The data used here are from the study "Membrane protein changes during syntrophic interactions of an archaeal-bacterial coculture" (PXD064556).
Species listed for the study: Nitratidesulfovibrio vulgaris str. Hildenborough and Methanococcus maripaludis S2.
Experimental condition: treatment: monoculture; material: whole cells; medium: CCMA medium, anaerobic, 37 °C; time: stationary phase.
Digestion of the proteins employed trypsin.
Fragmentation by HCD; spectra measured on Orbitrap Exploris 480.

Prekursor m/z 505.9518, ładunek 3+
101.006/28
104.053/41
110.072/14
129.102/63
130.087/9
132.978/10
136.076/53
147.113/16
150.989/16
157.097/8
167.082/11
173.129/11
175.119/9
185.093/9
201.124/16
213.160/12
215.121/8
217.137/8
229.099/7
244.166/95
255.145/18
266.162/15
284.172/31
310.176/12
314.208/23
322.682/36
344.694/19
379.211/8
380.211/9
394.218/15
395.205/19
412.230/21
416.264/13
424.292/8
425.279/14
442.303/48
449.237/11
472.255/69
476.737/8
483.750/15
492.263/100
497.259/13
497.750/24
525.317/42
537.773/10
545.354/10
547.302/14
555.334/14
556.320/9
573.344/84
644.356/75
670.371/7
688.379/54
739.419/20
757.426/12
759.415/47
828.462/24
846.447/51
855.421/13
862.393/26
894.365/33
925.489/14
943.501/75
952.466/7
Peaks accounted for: 147.113 (y1), 284.172 (y2), 412.230 (y3), 525.317 (y4), 688.379 (y5), 344.694 (y5^2), 759.415 (y6), 380.211 (y6^2), 846.447 (y7), 943.501 (y8), 472.255 (y8^2), 537.773 (y9^2), 442.303 (b4), 573.344 (b5), 757.426 (b7), 828.462 (b8), 129.102 (y1-18), 130.087 (y1-17), 266.162 (y2-18), 394.218 (y3-18), 395.205 (y3-17), 925.489 (y8-18), 424.292 (b4-18), 425.279 (b4-17), 555.334 (b5-18), 556.320 (b5-17), 739.419 (b7-18), 157.097 (internal-PS-28), 167.082 (internal-PS-18), 173.129 (internal-TV-28), 185.093 (internal-PS), 201.124 (internal-TV), 213.160 (internal-VL), 229.099 (internal-MP), 314.208 (internal-TVL), 379.211 (internal-IQH), 104.053 (Imm-M), 110.072 (Imm-H), 136.076 (Imm-Y)
Best match: KTVLMPSAYIQHK
Estimated probability: 0.99
Not ruled out: -
Monoisotopic mass: 1514.8279 Da
Precursor error: +3.7 ppm
Explained intensity: 63%
Bond coverage: 9 of 12
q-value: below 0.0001
Protein: DUF22 domain-containing protein (MMP1047, Q6LYE4)
Protein's organism: Methanococcus maripaludis
Order not shown by the fragments: K1-L4